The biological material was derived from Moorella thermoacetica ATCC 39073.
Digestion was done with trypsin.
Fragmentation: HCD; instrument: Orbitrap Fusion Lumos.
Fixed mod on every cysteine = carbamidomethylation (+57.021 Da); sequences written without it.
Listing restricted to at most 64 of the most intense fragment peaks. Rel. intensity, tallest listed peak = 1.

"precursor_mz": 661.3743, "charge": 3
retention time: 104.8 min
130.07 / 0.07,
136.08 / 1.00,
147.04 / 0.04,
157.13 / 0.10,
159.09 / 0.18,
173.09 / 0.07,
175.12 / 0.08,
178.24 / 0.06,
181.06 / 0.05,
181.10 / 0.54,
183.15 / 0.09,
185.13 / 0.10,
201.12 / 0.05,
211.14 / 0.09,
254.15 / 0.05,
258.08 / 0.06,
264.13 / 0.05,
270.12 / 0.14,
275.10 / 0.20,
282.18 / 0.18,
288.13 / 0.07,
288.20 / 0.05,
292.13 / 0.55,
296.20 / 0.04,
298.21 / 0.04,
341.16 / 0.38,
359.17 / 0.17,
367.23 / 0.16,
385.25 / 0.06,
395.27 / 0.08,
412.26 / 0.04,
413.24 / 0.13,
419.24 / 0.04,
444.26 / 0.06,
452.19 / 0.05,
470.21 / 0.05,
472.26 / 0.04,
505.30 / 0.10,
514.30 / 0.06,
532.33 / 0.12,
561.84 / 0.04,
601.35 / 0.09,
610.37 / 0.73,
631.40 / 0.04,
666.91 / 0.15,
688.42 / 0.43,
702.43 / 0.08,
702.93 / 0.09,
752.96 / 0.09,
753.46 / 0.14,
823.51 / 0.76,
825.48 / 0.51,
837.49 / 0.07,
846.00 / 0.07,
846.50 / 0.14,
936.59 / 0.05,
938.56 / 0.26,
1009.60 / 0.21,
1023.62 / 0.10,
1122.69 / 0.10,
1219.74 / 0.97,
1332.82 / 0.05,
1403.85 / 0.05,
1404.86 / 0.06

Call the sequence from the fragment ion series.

A precursor at m/z 661.3743 with charge 3+ means a neutral mass of 1981.101 Da.

y series read C-terminus first; origin at water plus a proton (19.018):
y1 175.12: +156.10 = R
y2 288.20: +113.08 = L/I
y3 419.24: +131.04 = M
y4 532.33: +113.09 = L/I
y5 631.40: +99.07 = V
y6 688.42: +57.02 = G
y7 825.48: +137.06 = H
y8 938.56: +113.08 = L/I
y9 1009.60: +71.04 = A
y10 1122.69: +113.09 = L/I
y11 1219.74: +97.05 = P
y12 1332.82: +113.08 = L/I
y13 1403.85: +71.03 = A
From the final y ion to the full peptide (MH+): 578.26 = an unassigned stretch

Combined: <gap 578.26>ALPLALHGVLMLR. These steps give only the mass of each gap. Any L could be I.

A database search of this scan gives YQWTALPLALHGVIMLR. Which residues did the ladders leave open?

578.26 Da is YQWT, whose residues add up to 578.249.
Total: 1981.097 Da calculated, 1981.101 Da from the precursor.

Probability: 0.99
Fragment assignments: {"y1+ +R": 175.12, "y2+ +L": 288.20, "y3+ +M": 419.24, "y4+ +I": 532.33, "y5+ +V": 631.40, "y6+ +G": 688.42, "y7+ +H": 825.48, "y7++": 413.24, "y8+ +L": 938.56, "y9+ +A": 1009.60, "y9++": 505.30, "y10+ +L": 1122.69, "y10++": 561.84, "y11+ +P": 1219.74, "y11++": 610.37, "y12+ +L": 1332.82, "y12++": 666.91, "y13+ +A": 1403.85, "y13++": 702.43, "y14++ +T": 752.96, "y15++ +W": 846.00, "b2+ +YQ": 292.13, "y15-NH3++": 837.49, "b2-NH3+": 275.10, "a2+": 264.13, "internal AL-CO": 157.13, "internal TA": 173.09, "internal LP-CO": 183.15, "internal AL": 185.13, "internal LP": 211.14, "internal WT-H2O": 270.12, "internal ALP": 282.18, "internal WT": 288.13, "internal LAL": 298.21, "internal WTA-H2O": 341.16, "internal WTA": 359.17, "internal ALPL": 395.27, "internal WTAL": 472.26, "Y immonium": 136.08, "W immonium": 159.09, "y13++ M+1": 702.93, "y14++ M+1": 753.46, "y13+ M+1": 1404.86}